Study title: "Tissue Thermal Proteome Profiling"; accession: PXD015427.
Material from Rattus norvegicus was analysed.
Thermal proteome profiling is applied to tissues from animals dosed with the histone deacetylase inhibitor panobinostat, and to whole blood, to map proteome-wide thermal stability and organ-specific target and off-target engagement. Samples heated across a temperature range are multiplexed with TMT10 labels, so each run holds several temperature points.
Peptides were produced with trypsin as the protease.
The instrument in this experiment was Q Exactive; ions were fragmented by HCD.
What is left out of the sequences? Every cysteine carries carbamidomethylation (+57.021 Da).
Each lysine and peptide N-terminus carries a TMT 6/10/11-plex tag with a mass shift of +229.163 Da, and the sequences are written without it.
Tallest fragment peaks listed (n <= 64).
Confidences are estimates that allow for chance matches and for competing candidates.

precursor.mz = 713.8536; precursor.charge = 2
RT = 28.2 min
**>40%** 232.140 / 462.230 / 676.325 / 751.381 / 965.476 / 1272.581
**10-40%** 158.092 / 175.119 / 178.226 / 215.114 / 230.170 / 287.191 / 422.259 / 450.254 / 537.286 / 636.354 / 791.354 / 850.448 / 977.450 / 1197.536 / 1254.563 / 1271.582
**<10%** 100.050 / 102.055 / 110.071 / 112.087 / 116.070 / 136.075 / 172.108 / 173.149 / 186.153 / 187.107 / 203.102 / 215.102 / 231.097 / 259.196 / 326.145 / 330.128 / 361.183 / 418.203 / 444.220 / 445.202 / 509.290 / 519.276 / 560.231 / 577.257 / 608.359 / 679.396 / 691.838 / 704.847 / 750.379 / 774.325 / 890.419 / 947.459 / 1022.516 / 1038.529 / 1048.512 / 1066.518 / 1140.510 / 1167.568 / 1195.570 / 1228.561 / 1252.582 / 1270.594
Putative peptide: GYSVDVDTEGR
Chance of being right: 99%
Lower-ranked matches: nothing close
Molecular formula: C57[13C]4H96N15[15N]O23; Calculated mass: 1425.6939 Da; Precursor mass error: -0.9 ppm; Bonds covered: 10 of 10; Residues whose order the peaks leave open: none
Explained peaks:
b5: 751.381
y4: 462.230
y6: 676.325
b7: 965.476
y2: 232.140
whole tag: 230.170
b3: 537.286
y1: 175.119
b1: 287.191
a2: 422.259
b2: 450.254
b4: 636.354
y1-NH3: 158.092
y2-NH3: 215.114
y9: 977.450
b6: 850.448
y7: 791.354
a4: 608.359
a1: 259.196
a3: 509.290
y5: 577.257
b8: 1066.518
b9: 1195.570
prec-H2O++: 704.847
VD internal: 215.102
y10: 1140.510
imm R-NH3: 112.087
y5-NH3: 560.231
b3-H2O: 519.276
imm Y: 136.075
b8-H2O: 1048.512
y3: 361.183
y4-NH3: 445.202
TE internal: 231.097
TE-CO internal: 203.102
b7-H2O: 947.459
SV internal: 187.107
y7-NH3: 774.325
b10: 1252.582
a8: 1038.529
y8: 890.419
imm E: 102.055
DVD internal: 330.128
y4-H2O: 444.220
a9: 1167.568